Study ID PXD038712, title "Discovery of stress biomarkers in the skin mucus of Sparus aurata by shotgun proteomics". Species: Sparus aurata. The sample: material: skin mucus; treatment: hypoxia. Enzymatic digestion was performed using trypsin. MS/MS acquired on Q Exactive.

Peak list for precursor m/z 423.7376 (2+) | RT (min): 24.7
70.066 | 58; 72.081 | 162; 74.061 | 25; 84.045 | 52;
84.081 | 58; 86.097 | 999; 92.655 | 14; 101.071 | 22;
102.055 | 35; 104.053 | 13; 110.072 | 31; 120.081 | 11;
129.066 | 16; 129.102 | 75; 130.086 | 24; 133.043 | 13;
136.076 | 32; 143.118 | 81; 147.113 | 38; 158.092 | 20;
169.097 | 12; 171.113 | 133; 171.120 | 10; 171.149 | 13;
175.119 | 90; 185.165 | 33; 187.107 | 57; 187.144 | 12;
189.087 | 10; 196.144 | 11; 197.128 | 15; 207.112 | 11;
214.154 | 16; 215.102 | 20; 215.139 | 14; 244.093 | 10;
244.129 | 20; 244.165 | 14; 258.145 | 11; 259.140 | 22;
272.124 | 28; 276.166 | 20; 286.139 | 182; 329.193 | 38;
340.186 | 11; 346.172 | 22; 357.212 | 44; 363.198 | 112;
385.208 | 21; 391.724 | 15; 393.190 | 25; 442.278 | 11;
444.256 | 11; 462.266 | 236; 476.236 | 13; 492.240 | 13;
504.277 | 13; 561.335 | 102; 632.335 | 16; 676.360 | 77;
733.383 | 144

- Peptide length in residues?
  Peptide length = 8 residues.

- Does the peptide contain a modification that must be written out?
  Modifications to report: none.

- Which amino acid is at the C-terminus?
  R, that is, arginine.

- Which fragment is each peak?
  immonium V = 72.08, immonium T = 74.06, immonium L/I = 86.10, a2 = 143.12, y1-NH3 = 158.09, VS-H2O internal = 169.10, b2 = 171.11, y1 = 175.12, VS internal = 187.11, ST internal = 189.09, DV internal = 215.10, a3 = 258.15, y2-NH3 = 259.14, GDV internal = 272.12, y2 = 276.17, b3 = 286.14, y3-NH3 = 346.17, a4 = 357.21, y3 = 363.20, b4 = 385.21, y4-H2O = 444.26, y4 = 462.27, y5 = 561.34, y6 = 676.36, y7 = 733.38

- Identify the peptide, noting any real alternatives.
  LGDVVSTR
How sure: 99%
Runners-up: none

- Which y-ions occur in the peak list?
  y1, y2, y3, y4, y5, y6 and y7.

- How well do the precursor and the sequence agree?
  Against the calculated m/z of 423.7376, the error is 0.0 ppm.

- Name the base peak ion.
  The ion immonium L/I accounts for m/z 86.097: the immonium ion of leucine or isoleucine.